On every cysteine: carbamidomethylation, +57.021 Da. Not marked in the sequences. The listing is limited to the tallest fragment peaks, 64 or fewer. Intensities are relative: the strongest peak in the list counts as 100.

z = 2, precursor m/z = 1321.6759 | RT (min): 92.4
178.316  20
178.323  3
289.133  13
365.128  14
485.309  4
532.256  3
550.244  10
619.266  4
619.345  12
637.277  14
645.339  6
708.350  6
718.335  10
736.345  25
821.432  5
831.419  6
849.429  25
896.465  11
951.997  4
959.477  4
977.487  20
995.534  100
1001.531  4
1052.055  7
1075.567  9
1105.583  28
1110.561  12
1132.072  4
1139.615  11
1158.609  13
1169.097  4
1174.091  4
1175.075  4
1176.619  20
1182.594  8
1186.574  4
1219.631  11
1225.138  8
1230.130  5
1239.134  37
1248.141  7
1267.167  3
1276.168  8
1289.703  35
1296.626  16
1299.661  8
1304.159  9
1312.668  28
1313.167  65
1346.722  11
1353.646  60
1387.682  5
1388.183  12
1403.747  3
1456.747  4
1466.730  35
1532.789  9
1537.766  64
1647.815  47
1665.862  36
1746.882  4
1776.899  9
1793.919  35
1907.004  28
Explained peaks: 896.465: y7, 995.534: y8 +V, 1110.561: y9 +D, 1296.626: y11 +GE, 1353.646: y12 +G, 1466.730: y13 +L, 1537.766: y14 +A, 1665.862: y15 +K, 1793.919: y16 +Q, 1907.004: y17 +I, 1075.567: y20++ +GSV, 1139.615: y21++ +K, 1219.631: y22++ +C, 365.128: b3 +GFC, 550.244: b5 +KG, 637.277: b6 +S, 736.345: b7 +V, 849.429: b8 +I, 977.487: b9 +Q, 1105.583: b10 +K, 1176.619: b11 +A, 1289.703: b12 +L, 1346.722: b13 +G, 1403.747: b14 +G, 1532.789: b15 +E, 1647.815: b16 +D, 1746.882: b17 +V, 951.997: b18++ +R, 1001.531: b19++ +V, 1052.055: b20++ +T, 1132.072: b21++ +C, 1182.594: b22++ +T, 1239.134: b23++ +L, 1776.899: y16-NH3, 619.266: b6-H2O, 718.335: b7-H2O, 831.419: b8-H2O, 959.477: b9-H2O, 1158.609: b11-H2O, 1174.091: b22-NH3++, 1230.130: b23-H2O++, 708.350: a7, 821.432: a8, 1312.668: precursor-H2O++, 1313.167: precursor-NH3++, 289.133: CK internal
Interpretation: GFCKGSVIQKALGGEDVRVTCTLF - near certain, 99%
Formula: C115H188N32O35S2; Calculated mass: 2641.3356 Da; Error: +0.6 ppm; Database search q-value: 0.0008; Protein: Alpha-2-HS-glycoprotein (AHSG, P12763); Stretches of unproven order: G1-F2

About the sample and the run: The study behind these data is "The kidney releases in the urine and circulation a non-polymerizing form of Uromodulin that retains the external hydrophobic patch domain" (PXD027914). Sample from Homo sapiens. enzyme=chymotrypsin. Peptide fragmentation: HCD.